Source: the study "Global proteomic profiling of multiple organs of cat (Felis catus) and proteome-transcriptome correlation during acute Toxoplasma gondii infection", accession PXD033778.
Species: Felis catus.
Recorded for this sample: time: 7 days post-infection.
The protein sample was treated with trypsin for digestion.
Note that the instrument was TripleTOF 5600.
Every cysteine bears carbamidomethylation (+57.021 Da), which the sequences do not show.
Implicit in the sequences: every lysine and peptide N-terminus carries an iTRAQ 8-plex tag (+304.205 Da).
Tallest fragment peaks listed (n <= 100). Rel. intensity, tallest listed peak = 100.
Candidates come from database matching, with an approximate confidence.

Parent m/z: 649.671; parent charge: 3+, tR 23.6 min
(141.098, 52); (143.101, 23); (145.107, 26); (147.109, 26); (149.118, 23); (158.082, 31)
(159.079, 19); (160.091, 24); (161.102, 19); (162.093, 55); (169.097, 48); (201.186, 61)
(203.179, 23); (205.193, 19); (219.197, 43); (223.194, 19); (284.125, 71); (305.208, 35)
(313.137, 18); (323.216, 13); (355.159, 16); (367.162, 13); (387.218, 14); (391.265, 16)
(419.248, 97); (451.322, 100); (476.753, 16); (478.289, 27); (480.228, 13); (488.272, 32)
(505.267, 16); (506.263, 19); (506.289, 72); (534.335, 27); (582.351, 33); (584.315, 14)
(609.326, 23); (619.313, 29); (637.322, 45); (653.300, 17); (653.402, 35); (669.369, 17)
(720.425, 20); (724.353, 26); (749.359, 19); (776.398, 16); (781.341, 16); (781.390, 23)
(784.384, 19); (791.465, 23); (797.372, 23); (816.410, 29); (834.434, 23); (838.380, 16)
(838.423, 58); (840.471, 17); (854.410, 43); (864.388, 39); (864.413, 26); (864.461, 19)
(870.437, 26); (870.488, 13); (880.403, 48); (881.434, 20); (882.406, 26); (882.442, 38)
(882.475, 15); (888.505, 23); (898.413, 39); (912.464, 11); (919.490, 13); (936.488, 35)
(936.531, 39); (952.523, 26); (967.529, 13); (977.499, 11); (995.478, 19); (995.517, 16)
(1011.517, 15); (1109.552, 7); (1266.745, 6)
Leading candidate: NSMSGTLPADAM(+15.99)K - strong, 85%; alternatively NSMSGTLP(+15.99)ADAMK - very weak, 5%
The fragments leave the site open.
Mods: oxidation on M12
Observed mass: 1945.991 Da
Residues whose order the peaks leave open: P8-M12
Peaks accounted for for the leading candidate: 451.322 is y(1), 952.523 is y(6), 476.753 is y(6)++, 419.248 is b(1), 506.289 is b(2), 637.322 is b(3), 724.353 is b(4), 781.390 is b(5), 882.442 is b(6), 995.517 is b(7), 720.425 is y(4)-CH4SO, 838.423 is y(5)-NH3, 488.272 is b(2)-H2O, 619.313 is b(3)-H2O, 864.413 is b(6)-H2O, 977.499 is b(7)-H2O, 391.265 is a(1), 478.289 is a(2), 609.326 is a(3), 284.125 is internal PAD